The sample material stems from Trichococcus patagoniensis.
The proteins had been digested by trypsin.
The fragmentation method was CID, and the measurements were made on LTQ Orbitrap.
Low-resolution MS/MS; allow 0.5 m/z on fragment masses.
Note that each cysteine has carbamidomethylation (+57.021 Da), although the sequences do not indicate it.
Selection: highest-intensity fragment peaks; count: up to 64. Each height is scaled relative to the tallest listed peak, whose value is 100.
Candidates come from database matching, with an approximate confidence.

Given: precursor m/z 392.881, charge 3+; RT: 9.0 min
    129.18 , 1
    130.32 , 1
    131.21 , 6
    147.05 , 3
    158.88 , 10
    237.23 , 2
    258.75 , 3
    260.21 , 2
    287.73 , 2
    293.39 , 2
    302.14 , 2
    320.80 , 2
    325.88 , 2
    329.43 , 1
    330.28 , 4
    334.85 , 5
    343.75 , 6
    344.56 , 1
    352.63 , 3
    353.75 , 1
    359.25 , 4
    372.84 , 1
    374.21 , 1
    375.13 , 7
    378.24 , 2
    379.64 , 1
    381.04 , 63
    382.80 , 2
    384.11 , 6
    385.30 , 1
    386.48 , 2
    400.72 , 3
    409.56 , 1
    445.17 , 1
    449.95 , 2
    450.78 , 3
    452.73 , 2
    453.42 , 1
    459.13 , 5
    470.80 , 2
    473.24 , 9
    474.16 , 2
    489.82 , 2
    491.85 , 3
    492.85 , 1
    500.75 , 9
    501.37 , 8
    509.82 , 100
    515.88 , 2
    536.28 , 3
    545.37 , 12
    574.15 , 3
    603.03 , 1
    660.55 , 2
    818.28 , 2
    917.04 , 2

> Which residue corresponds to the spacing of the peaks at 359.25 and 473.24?
A residue mass of 114.04, that of asparagine (N), matches the observed gap of 113.99.

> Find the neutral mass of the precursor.
1175.621 Da, which is the difference m/z − 1.00728 multiplied by 3.

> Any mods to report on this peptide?
None to report.

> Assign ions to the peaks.
147.05  y1
260.21  y2
359.25  y3
473.24  y4
574.15  y5
509.82  y9(2+)
545.37  y10(2+)
158.88  b2
258.75  b5(2+)
352.63  b7(2+)
459.13  b9(2+)
500.75  y9-H2O(2+)
536.28  y10-H2O(2+)
384.11  b4-NH3
400.72  b8-H2O(2+)
385.30  b4-NH3+i
474.16  y4+i

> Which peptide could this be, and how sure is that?
SANKDSTNVIK
Confidence: near certain, 99%

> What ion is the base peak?
The identity of the m/z 509.82 peak is y9(2+): the last 9 residues (NKDSTNVIK), charge 2+.

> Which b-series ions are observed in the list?
b2, b5, b7 and b9.

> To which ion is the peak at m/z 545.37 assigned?
For m/z 545.37, the assignment is y10(2+): the last 10 residues (ANKDSTNVIK), charge 2+.